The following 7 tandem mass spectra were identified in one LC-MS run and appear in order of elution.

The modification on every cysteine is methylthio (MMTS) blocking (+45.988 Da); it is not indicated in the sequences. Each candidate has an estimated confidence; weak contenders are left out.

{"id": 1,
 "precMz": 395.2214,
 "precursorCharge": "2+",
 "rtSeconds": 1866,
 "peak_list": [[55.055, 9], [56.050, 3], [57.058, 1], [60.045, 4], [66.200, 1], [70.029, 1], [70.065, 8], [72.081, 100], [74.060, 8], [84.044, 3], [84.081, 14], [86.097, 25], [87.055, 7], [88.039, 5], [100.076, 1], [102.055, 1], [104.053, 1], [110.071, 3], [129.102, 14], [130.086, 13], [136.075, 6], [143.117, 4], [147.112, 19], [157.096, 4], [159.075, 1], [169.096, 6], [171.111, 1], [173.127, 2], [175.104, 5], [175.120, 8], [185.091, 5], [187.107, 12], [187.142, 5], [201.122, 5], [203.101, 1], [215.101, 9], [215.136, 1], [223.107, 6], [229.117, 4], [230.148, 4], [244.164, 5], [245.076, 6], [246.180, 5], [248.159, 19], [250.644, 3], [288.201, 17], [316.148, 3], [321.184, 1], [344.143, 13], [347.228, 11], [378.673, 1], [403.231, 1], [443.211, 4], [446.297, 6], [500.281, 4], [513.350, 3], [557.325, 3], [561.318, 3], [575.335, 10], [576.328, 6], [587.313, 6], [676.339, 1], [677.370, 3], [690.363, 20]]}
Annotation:
72.081 → imm. V
74.060 → imm. T
84.044 → imm. E-H2O
84.081 → imm. K-NH3
88.039 → imm. D
102.055 → imm. E
129.102 → y1-H2O
130.086 → y1-NH3
147.112 → y1
173.127 → int VT-CO
187.107 → a2
201.122 → int VT
215.101 → b2
215.136 → y4-NH3++
229.117 → int EV
230.148 → y2-H2O
245.076 → int DE
248.159 → y2
316.148 → a3
344.143 → b3
347.228 → y3
443.211 → b4
446.297 → y4
557.325 → y5-H2O
575.335 → y5
690.363 → y6
First choice: VDEVVTK [99%]
Explained intensity: 63%
Order not shown by the fragments: none

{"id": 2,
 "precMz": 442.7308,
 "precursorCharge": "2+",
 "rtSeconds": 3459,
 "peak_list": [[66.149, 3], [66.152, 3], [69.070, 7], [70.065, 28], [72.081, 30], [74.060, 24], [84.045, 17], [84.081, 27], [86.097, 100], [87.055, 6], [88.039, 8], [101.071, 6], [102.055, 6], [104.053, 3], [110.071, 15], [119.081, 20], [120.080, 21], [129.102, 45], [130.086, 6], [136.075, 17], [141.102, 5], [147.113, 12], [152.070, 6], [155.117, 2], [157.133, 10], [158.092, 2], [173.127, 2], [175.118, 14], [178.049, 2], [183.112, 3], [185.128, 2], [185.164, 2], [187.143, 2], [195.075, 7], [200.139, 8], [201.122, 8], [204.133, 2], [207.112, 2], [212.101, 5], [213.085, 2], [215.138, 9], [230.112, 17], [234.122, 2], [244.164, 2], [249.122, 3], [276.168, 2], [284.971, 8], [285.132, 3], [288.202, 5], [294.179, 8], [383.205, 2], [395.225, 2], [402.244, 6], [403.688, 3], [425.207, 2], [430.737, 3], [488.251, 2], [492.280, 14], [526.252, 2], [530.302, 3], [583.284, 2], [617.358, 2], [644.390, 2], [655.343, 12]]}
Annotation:
70.065 → imm. P
74.060 → a1
84.045 → imm. Q-NH3
84.081 → imm. K-NH3
101.071 → imm. Q
120.080 → imm. F
129.102 → y1-H2O
130.086 → y1-NH3
136.075 → imm. Y
147.113 → y1
212.101 → b2-H2O
213.085 → b2-NH3
230.112 → b2
276.168 → y2-H2O
294.179 → y2
383.205 → y6-H2O++
395.225 → y3
492.280 → y4
655.343 → y5
First choice: TQYPTFK [99%]
Explained intensity: 45%
Order not shown by the fragments: T1-Q2

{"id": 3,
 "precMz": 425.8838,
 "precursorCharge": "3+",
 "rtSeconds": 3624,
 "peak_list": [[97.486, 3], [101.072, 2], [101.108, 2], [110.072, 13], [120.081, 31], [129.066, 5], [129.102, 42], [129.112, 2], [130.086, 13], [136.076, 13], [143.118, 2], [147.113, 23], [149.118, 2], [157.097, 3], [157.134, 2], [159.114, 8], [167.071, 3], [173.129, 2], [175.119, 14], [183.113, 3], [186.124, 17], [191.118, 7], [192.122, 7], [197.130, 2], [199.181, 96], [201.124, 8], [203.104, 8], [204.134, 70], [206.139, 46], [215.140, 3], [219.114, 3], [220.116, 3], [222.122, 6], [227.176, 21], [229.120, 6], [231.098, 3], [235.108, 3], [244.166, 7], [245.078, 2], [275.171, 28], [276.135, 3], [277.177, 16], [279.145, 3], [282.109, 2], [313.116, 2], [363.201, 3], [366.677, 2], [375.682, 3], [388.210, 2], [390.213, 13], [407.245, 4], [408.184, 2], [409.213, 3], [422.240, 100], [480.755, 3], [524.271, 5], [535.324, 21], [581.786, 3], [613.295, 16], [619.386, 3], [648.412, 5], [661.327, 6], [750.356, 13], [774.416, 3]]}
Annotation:
110.072 → imm. H
136.076 → imm. Y
175.119 → y1
201.124 → a2
229.120 → b2
363.201 → y3
366.677 → y6-H2O++
375.682 → y6++
480.755 → y8++
524.271 → y9++
581.786 → y10++
613.295 → y5
750.356 → y6
First choice: LDSPLHSYSTR [90%]
Explained intensity: 13%
Order not shown by the fragments: P4-L5, S7-Y8, S9-T10

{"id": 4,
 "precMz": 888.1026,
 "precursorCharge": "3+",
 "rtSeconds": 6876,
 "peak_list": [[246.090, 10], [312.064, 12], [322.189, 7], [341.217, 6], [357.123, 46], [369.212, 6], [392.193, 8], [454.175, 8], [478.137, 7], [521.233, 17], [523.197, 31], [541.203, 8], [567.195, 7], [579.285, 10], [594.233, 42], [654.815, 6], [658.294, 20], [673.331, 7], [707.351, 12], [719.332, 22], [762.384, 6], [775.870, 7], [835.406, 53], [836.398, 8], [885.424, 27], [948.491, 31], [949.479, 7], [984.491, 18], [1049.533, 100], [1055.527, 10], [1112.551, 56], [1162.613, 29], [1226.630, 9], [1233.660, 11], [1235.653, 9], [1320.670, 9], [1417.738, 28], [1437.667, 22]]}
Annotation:
341.217 → int LGAV
392.193 → y3
521.233 → y4
654.815 → b11++
658.294 → y5
673.331 → b6
719.332 → b12++
775.870 → b13++
885.424 → y7
984.491 → y8
1055.527 → y9
1112.551 → y10
1437.667 → b12
First choice: TDKDGRPVYFEELGAVNLHEMNK [90%]
Explained intensity: 31%
Order not shown by the fragments: T1-R6, P7-E11, N17-L18, M21-K23

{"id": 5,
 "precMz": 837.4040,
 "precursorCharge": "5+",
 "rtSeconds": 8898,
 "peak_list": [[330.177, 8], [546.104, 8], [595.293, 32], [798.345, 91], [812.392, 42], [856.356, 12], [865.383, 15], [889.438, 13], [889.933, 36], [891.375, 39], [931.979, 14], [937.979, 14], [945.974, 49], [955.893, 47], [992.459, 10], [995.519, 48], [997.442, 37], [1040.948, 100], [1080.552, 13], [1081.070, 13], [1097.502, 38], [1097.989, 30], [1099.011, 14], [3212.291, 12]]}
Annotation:
330.177 → b3
595.293 → y4
798.345 → y12++
812.392 → b15++
889.438 → b17++
891.375 → y14++
945.974 → b18++
955.893 → y15++
995.519 → b19++
997.442 → y7
1040.948 → y17++
1080.552 → b21++
1097.502 → y18++
First choice: NSKPSLLSSDEISHQPGLVIGIEADPDRDDWSEWYAR [90%]
Explained intensity: 76%
Order not shown by the fragments: N1-K3, P4-Q15, P16-G17, A24-D25, P26-D30, W31-E33, W34-R37

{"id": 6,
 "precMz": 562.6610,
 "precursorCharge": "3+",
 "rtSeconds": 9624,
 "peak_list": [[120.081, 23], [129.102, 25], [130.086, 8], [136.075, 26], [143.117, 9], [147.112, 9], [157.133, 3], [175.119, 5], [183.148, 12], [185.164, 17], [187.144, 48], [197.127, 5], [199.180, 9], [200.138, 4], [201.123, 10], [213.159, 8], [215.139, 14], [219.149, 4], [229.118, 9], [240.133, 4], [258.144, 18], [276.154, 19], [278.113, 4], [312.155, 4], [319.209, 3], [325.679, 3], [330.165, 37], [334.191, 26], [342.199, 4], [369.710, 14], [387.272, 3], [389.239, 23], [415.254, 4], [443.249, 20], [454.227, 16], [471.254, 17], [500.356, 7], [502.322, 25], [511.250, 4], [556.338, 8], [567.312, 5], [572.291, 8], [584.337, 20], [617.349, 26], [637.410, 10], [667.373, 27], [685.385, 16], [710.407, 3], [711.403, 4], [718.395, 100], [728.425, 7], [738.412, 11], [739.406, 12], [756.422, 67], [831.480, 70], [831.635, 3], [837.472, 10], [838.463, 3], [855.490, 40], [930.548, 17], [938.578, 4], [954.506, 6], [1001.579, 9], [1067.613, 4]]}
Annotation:
129.102 → y1-H2O
130.086 → y1-NH3
147.112 → y1
185.164 → int VI-CO
187.144 → int LT-CO
197.127 → int LT-H2O
201.123 → int VE-CO
213.159 → int VI
215.139 → int LT
229.118 → int VE
258.144 → y2-H2O
276.154 → y2
312.155 → int ITD-H2O
330.165 → int ITD
334.191 → b6-H2O++
342.199 → int DLL
369.710 → b7-H2O++
389.239 → y3
443.249 → int ITDL
454.227 → b4-NH3
471.254 → b4
502.322 → y4
567.312 → b5-NH3
584.337 → b5
617.349 → y5
667.373 → b6-H2O
685.385 → b6
718.395 → y6
728.425 → a7
738.412 → b7-H2O
756.422 → b7
831.480 → y7
837.472 → b8-H2O
838.463 → b8-NH3
855.490 → b8
930.548 → y8
1001.579 → y9
First choice: KVENLTAVITDLLEK [99%]
Explained intensity: 81%
Order not shown by the fragments: K1-N4

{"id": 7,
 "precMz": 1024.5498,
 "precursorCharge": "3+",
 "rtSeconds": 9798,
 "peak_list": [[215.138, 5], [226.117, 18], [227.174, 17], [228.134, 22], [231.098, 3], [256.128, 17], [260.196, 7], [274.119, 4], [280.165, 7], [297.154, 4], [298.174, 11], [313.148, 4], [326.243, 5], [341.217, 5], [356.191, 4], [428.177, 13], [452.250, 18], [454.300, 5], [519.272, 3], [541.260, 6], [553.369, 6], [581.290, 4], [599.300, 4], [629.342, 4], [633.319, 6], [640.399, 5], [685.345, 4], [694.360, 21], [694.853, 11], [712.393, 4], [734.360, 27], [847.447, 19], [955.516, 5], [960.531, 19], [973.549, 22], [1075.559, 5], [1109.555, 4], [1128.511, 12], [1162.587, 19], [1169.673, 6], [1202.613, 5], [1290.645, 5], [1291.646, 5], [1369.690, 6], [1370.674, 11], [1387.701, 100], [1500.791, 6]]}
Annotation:
215.138 → int IT
226.117 → int PQ
227.174 → b2
228.134 → int VQ
231.098 → int TE
260.196 → y2
274.119 → int SW
280.165 → int PVT-H2O
298.174 → int PVT
313.148 → int PQS
326.243 → b3
341.217 → int LVQ
428.177 → int PQSD
454.300 → b4
519.272 → y5
541.260 → int PQSDL
553.369 → b5
599.300 → int PVTATE
633.319 → y6
640.399 → b6
685.345 → y13-H2O++
694.360 → y13++
734.360 → y7
847.447 → y8
960.531 → y9
973.549 → b8
1075.559 → y10
1162.587 → y11
1169.673 → b10
1290.645 → y12
1291.646 → y12 isotope
1369.690 → y13-H2O
1370.674 → y13-NH3
1387.701 → y13
1500.791 → y14
First choice: LLVQVSWFPVTATELPQSDLITNSGDLK [99%]
Explained intensity: 82%
Order not shown by the fragments: W7-F8, P9-V10, T11-E14, S24-D26, L27-K28

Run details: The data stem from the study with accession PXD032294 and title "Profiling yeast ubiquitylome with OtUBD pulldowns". Biological source: Saccharomyces cerevisiae. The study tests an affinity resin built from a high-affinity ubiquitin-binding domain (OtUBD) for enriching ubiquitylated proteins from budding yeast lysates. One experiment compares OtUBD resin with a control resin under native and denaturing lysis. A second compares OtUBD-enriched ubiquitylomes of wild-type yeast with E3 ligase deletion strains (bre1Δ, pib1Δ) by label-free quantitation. Experimental condition: material: whole cell lysate, affinity pulldown eluate; medium: YPD; time: mid-exponential phase. The proteins underwent trypsin digestion. The instrument was Q Exactive.